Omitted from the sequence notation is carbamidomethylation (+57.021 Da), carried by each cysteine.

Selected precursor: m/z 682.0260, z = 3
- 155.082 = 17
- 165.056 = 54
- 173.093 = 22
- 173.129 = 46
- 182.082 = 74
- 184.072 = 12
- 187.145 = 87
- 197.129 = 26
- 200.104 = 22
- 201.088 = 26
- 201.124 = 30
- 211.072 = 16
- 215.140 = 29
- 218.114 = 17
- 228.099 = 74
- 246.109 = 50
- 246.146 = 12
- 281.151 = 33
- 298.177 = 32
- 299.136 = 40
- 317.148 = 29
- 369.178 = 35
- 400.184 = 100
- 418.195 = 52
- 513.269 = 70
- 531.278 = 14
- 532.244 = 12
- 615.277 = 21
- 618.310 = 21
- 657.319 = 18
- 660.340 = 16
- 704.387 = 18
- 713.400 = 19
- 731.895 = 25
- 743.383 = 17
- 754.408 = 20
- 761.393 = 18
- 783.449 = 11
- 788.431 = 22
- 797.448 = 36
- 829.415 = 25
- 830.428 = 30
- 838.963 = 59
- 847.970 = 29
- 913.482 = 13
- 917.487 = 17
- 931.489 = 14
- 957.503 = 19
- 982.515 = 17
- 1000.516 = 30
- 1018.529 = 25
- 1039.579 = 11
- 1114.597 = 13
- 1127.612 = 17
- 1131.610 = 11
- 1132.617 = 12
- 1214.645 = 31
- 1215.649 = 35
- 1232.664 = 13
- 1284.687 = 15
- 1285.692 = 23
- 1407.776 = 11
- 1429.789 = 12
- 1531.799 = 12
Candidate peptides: no reliable match
Precursor neutral mass: 2043.056 Da

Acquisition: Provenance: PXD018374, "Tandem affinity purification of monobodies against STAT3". Organism of origin: Homo sapiens. Mass spectrometer used: Q Exactive.